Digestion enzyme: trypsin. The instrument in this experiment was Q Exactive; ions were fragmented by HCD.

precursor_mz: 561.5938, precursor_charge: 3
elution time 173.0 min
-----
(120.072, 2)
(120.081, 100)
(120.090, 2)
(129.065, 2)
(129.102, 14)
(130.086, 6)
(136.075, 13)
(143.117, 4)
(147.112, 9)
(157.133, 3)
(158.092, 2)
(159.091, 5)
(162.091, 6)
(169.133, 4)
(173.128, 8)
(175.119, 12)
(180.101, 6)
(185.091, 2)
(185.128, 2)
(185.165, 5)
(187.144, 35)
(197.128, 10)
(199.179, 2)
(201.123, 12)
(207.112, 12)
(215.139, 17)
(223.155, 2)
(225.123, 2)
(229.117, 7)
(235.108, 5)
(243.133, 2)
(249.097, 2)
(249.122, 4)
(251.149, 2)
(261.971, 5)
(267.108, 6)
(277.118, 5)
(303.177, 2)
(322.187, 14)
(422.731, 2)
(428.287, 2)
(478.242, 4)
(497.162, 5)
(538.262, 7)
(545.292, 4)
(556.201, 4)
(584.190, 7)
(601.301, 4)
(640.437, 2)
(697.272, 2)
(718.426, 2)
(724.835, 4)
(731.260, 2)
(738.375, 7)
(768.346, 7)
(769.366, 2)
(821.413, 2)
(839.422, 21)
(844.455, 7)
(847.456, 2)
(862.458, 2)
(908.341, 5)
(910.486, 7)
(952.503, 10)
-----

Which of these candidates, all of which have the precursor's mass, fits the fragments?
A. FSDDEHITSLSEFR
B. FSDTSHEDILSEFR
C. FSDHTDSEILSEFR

Answer: A, FSDDEHITSLSEFR.

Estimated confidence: confident, 99%
Fragment annotation:
immonium F 120.081
y1-NH3 158.092
int(SL-CO) 173.128
y1 175.119
int(IT-CO) 187.144
int(IT-H2O) 197.128
int(SL) 201.123
a2 207.112
int(IT) 215.139
int(HI-CO) 223.155
b2 235.108
int(EH-H2O) 249.097
int(EF-CO) 249.122
int(HI) 251.149
int(EH) 267.108
int(EF) 277.118
y2 322.187
int(DDEH) 497.162
y4 538.262
y9^2 545.292
y10-NH3^2 601.301
y12^2 724.835
b6 731.260
y6 738.375
y13^2 768.346
y7-H2O 821.413
y7 839.422
y8 952.503